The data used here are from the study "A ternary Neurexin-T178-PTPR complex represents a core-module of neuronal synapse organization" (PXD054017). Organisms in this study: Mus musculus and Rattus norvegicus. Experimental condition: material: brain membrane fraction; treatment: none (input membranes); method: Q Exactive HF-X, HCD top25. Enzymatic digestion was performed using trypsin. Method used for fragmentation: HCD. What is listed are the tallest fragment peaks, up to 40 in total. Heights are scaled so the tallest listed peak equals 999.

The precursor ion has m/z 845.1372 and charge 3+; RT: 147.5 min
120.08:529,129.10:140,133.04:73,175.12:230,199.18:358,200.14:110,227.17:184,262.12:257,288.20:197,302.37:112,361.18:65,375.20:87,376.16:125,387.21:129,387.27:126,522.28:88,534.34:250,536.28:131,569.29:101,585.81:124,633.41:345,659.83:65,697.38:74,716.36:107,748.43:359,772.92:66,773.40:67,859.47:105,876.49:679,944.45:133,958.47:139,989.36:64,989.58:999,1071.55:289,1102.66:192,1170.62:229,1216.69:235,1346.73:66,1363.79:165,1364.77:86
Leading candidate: LIC(cam)SKPDSGLVFNILQDVFVLR (secure, 99%)
Formula: C116H189N29O32S; Calculated monoisotopic mass: 2532.3774 Da; Explained intensity: 85%; Bond coverage: 15 of 21; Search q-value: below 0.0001; Source protein: Semaphorin-4D (Sema4d, O09126); Taxon: Mus musculus; Measured neutral mass: 2532.390 Da
Fragment assignments: 120.08 F immonium | 133.04 C(cam) immonium | 175.12 y1 | 199.18 a2 | 227.17 b2 | 262.12 internal-FN | 288.20 y2 | 361.18 internal-VFN | 375.20 internal-FNI | 376.16 internal-C(cam)SK | 387.21 b3 | 387.27 y3 | 534.34 y4 | 536.28 b10^2 | 569.29 internal-PDSGLV | 585.81 b11^2 | 633.41 y5 | 716.36 b13^2 | 748.43 y6 | 772.92 b14^2 | 859.47 y7-NH3 | 876.49 y7 | 958.47 b9 | 989.58 y8 | 1071.55 b10 | 1102.66 y9 | 1170.62 b11 | 1216.69 y10